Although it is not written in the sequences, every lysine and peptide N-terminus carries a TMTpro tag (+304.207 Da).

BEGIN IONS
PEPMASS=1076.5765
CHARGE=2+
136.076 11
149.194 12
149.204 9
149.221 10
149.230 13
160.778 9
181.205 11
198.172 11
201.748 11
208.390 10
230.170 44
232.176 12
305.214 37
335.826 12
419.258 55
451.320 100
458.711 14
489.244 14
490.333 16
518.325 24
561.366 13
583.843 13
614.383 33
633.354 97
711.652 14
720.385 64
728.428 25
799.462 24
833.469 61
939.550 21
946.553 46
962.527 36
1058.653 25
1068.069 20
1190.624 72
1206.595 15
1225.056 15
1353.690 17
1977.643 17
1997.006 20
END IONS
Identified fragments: 451.320 -> y1 | 614.383 -> y2 | 728.428 -> y3 | 799.462 -> y4 | 962.527 -> y5 | 1206.595 -> y7 | 419.258 -> b1 | 518.325 -> b2 | 633.354 -> b3 | 720.385 -> b4 | 833.469 -> b5 | 946.553 -> b6 | 1190.624 -> b8 | 1353.690 -> b9 | 490.333 -> a2 | 1068.069 -> precursor-NH3^2 | 136.076 -> immonium Y | 305.214 -> cleaved tag
Hits:
#1 NVDSILEDYANYK (0.99)
Mods: only the fixed ones; Backbone bonds with an ion: 11 of 12; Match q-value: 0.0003; Source protein: Mortality factor 4-like protein 1 (Morf4l1, P60762); Protein's organism: Mus musculus; Precursor neutral mass: 2151.138 Da

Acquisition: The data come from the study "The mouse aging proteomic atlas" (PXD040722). Organism: Mus musculus. Conditions of this sample: strain: C57BL/6J; genotype: wild type; mixed in run: ages 6, 15, 24 and 30 months. Digested with trypsin. Mass spectrometer: Orbitrap Fusion Lumos.